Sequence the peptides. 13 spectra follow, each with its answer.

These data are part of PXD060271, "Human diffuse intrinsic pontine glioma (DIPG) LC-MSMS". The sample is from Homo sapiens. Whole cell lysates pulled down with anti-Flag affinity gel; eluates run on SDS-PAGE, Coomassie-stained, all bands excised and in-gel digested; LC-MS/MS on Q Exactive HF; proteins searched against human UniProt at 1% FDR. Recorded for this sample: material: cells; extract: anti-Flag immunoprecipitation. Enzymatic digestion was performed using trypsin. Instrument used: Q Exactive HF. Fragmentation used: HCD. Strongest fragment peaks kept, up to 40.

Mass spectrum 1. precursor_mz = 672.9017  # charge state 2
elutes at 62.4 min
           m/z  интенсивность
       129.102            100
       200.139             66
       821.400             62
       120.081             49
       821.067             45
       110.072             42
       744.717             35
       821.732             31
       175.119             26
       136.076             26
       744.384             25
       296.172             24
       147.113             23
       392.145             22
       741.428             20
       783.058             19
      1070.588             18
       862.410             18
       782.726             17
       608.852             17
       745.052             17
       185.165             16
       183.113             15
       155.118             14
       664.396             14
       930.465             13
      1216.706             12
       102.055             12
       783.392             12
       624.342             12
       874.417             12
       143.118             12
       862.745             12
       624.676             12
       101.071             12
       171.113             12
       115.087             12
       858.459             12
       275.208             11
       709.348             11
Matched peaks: 147.113 y1, 275.208 y2, 1216.706 y10, 608.852 y10++, 1070.588 b9, 129.102 y1-H2O, 101.071 imm. Q, 102.055 imm. E, 120.081 imm. F
Putative IDs:
  KPEQIVDFLKK (0.90)

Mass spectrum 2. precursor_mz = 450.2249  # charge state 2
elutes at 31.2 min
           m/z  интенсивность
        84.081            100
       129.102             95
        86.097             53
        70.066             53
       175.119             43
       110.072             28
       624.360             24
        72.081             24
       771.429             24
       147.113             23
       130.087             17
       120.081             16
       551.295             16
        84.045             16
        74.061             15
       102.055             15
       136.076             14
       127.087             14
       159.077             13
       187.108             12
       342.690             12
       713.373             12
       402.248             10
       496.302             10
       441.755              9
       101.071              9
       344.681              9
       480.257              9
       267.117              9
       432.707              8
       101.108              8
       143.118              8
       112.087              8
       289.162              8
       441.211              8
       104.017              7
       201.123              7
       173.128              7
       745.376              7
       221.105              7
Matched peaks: 175.119 y1, 480.257 y4, 551.295 y5, 344.681 y6++, 745.376 y7, 127.087 a2, 70.066 imm. P, 74.061 imm. T, 110.072 imm. H, 112.087 imm. R-NH3, 120.081 imm. F
Putative IDs:
  GPGHATFGR (0.90)

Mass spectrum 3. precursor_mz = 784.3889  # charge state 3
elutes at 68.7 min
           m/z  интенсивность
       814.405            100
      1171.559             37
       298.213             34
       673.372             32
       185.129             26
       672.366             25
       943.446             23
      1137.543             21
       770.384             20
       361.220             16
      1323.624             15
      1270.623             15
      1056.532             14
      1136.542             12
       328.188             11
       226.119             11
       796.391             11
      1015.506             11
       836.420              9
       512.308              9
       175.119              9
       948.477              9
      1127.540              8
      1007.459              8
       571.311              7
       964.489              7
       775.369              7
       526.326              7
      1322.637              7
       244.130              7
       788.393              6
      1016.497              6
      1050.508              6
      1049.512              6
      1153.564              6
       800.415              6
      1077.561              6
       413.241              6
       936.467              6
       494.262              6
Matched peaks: 494.262 y4, 836.420 y7, 964.489 y8, 1077.561 y9, 571.311 b5, 672.366 b6, 800.415 b7, 1015.506 b9
Putative IDs:
  KAEELTQTNMQLQNEVSM(ox)LK (0.90)

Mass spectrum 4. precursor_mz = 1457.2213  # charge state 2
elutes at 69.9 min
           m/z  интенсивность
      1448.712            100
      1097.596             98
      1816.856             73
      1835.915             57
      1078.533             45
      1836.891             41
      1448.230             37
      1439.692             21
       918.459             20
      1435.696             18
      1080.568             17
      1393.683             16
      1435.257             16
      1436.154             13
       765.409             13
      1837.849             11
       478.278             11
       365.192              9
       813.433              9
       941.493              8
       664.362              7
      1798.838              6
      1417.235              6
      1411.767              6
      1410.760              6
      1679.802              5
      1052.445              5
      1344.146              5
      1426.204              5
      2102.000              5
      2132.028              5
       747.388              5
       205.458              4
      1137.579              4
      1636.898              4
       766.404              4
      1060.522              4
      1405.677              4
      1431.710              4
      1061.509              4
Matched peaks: 813.433 y7, 1097.596 y9, 1835.915 y16, 918.459 y16++, 365.192 b3, 478.278 b4, 664.362 b5, 765.409 b6, 1078.533 b9, 1816.856 b16, 1080.568 y9-NH3, 1431.710 y12-NH3, 2132.028 y19-NH3, 747.388 b6-H2O, 1060.522 b9-H2O, 1061.509 b9-NH3, 1798.838 b16-H2O, 1448.230 prec-H2O++, 1448.712 prec-NH3++
Putative IDs:
  NIHLWTPTDGGSWHVDQRPFVGHTR (0.90)

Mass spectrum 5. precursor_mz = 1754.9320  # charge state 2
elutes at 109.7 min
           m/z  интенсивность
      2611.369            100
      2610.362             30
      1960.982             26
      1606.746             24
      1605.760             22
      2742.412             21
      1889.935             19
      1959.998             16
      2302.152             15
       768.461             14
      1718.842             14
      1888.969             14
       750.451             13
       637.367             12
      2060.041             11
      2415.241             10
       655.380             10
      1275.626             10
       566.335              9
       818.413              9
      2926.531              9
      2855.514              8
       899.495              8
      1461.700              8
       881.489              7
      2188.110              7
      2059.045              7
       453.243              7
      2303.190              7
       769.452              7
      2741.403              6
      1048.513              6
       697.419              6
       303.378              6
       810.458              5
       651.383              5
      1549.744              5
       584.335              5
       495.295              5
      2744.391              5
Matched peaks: 818.413 y7, 1048.513 y9, 1275.626 y12, 1461.700 y14, 1605.760 y16, 1718.842 y17, 1888.969 y19, 1959.998 y20, 2059.045 y21, 2610.362 y26, 2741.403 y27, 584.335 b7, 655.380 b8, 768.461 b9, 899.495 b10, 566.335 b7-H2O, 637.367 b8-H2O, 750.451 b9-H2O, 881.489 b10-H2O, 651.383 internal PVLNQV, 2060.041 y21 iso1
Putative IDs:
  AAAGLTVALMPVLNQVAGLLGSGEGGLTESWAEAVR (0.90)

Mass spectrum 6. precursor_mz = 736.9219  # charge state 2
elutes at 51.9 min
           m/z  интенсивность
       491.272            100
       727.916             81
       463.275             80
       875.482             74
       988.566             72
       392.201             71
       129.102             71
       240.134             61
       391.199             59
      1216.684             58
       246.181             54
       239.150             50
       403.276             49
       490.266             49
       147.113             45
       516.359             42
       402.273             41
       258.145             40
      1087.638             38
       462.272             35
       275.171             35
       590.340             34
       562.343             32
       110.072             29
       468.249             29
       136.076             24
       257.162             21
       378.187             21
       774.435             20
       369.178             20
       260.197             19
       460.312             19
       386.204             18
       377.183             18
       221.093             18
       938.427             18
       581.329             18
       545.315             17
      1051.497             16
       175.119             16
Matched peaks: 147.113 y1, 260.197 y2, 460.312 y4, 774.435 y7, 875.482 y8, 988.566 y9, 1087.638 y10, 1216.684 y11, 257.162 b2, 386.204 b3, 129.102 y1-H2O, 239.150 b2-H2O, 240.134 b2-NH3, 369.178 b3-NH3, 468.249 b4-NH3, 581.329 b5-NH3, 727.916 prec-H2O++
Putative IDs:
  QKEVITAQDTVIK (0.99)

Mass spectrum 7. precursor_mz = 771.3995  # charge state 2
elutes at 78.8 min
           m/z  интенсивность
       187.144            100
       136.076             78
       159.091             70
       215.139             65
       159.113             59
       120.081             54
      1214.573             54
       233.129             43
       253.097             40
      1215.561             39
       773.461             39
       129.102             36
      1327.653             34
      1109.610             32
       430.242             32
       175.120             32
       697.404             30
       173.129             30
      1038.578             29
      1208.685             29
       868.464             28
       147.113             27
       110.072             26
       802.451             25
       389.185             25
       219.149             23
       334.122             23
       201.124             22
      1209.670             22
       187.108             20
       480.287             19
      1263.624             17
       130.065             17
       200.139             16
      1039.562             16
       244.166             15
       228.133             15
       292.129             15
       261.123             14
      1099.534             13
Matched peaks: 175.120 y1, 430.242 y4, 697.404 y7, 868.464 y9, 1038.578 y11, 1109.610 y12, 1208.685 y13, 334.122 b2, 228.133 internal VAG, 159.091 imm. W
Putative IDs:
  WM(ox)VAGLGNPGLPGTR (0.99)

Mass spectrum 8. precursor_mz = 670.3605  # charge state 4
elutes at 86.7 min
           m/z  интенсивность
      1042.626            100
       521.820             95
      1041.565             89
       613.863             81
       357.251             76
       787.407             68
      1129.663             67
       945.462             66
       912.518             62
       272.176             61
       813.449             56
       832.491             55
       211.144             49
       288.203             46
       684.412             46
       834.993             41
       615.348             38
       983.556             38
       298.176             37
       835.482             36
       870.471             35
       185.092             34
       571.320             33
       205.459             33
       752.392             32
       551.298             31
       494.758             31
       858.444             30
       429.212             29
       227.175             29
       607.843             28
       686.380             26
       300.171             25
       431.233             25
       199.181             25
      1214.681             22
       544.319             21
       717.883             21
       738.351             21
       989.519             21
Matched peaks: 431.233 y3, 544.319 y4, 615.348 y5, 787.407 y7, 858.444 y8, 945.462 y9, 494.758 b8++, 551.298 b9++, 1214.681 b10, 607.843 b10++, 717.883 b12++, 752.392 b13-H2O++
Putative IDs:
  RHPWPTNVLLYGSLVSAGDALQQR (0.90)

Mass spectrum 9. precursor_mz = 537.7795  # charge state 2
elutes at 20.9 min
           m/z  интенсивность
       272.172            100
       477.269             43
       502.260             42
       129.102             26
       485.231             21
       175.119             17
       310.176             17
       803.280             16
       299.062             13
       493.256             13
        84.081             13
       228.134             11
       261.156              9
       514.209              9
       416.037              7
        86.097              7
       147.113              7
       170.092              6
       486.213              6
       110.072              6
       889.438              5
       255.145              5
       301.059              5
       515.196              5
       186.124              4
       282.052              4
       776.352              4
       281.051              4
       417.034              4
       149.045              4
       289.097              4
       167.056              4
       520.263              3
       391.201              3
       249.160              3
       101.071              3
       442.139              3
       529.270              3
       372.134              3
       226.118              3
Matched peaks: 175.119 y1, 776.352 y6, 889.438 y7, 186.124 b2, 529.270 prec-NH3++, 84.081 imm. K-NH3, 86.097 imm. L/I, 101.071 imm. Q
Putative IDs:
  GKLQETQDR (0.90)

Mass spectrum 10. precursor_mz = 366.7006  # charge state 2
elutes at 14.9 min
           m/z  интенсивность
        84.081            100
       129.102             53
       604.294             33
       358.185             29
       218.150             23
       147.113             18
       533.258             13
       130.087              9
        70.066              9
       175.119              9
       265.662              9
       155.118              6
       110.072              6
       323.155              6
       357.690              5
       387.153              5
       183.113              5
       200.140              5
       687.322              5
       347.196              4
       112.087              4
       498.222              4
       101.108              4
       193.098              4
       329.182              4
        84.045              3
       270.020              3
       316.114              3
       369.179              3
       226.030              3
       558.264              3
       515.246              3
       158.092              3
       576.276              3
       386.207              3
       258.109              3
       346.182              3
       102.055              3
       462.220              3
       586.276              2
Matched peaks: 147.113 y1, 218.150 y2, 347.196 y3, 462.220 y4, 533.258 y5, 604.294 y6, 200.140 b2, 386.207 b4, 515.246 b5, 129.102 y1-H2O, 130.087 y1-NH3, 329.182 y3-H2O, 183.113 b2-NH3, 369.179 b4-NH3, 498.222 b5-NH3, 101.108 a1, 357.690 prec-H2O++, 358.185 prec-NH3++, 258.109 internal AAD, 316.114 internal ADE, 387.153 internal AADE, 84.045 imm. E-H2O, 84.081 imm. K-NH3, 102.055 imm. E
Putative IDs:
  KAADEAK (0.99)

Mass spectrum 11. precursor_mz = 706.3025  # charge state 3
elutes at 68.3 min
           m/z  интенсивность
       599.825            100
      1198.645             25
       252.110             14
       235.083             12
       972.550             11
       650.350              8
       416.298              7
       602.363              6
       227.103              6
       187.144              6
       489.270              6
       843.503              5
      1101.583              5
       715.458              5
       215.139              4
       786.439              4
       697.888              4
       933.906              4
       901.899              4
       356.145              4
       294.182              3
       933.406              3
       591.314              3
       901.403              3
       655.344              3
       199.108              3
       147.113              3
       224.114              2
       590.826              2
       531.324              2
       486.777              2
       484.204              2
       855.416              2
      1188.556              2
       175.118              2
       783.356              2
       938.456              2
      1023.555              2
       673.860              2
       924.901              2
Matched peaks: 147.113 y1, 294.182 y2, 855.416 y6, 933.406 y14++, 252.110 b2, 938.456 y7-CH4SO, 1188.556 y9-CH4SO, 901.403 y14-CH4SO++, 235.083 b2-NH3, 356.145 b6-NH3++, 224.114 a2, 901.899 y14-CH4SO++ iso1, 933.906 y14++ iso1
Putative IDs:
  NHPESYHSYM(ox)WNNFFK (0.90)

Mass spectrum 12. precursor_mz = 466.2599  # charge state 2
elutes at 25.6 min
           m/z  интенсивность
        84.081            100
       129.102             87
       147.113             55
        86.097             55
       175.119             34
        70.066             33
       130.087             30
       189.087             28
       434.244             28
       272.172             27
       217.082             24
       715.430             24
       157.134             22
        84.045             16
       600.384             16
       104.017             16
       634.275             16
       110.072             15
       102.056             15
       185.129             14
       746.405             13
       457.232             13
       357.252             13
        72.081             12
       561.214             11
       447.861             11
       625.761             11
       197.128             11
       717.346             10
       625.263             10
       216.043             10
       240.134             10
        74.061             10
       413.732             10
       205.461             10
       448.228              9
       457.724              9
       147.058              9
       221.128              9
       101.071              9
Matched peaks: 147.113 y1, 357.252 y3, 715.430 y6, 217.082 b2, 129.102 y1-H2O, 130.087 y1-NH3, 413.732 y7-H2O++, 189.087 a2, 70.066 imm. P, 74.061 imm. T, 84.045 imm. E-H2O, 84.081 imm. K-NH3, 86.097 imm. L/I, 102.056 imm. E
Putative IDs:
  SEEKTPIK (0.90)

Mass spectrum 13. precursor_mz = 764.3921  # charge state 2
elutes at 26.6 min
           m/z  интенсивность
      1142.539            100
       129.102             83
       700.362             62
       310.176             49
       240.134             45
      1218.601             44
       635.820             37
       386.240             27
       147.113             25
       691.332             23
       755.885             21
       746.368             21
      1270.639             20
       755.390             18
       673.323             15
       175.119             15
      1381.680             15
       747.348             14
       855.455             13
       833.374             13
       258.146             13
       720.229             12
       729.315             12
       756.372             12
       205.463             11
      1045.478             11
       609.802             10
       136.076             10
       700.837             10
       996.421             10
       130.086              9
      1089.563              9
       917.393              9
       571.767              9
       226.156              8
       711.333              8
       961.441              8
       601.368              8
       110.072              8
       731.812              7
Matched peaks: 147.113 y1, 310.176 y2, 673.323 y5, 917.393 y7, 1045.478 y8, 1142.539 y9, 571.767 y9++, 1270.639 y10, 635.820 y10++, 258.146 b2, 386.240 b3, 855.455 b7, 1089.563 b9, 1218.601 b10, 609.802 b10++, 1381.680 b11, 691.332 b11++, 129.102 y1-H2O, 130.086 y1-NH3, 240.134 b2-H2O, 755.390 prec-H2O++, 755.885 prec-NH3++, 226.156 internal KP, 136.076 imm. Y
Putative IDs:
  KEKPKEDAYEYK (0.99)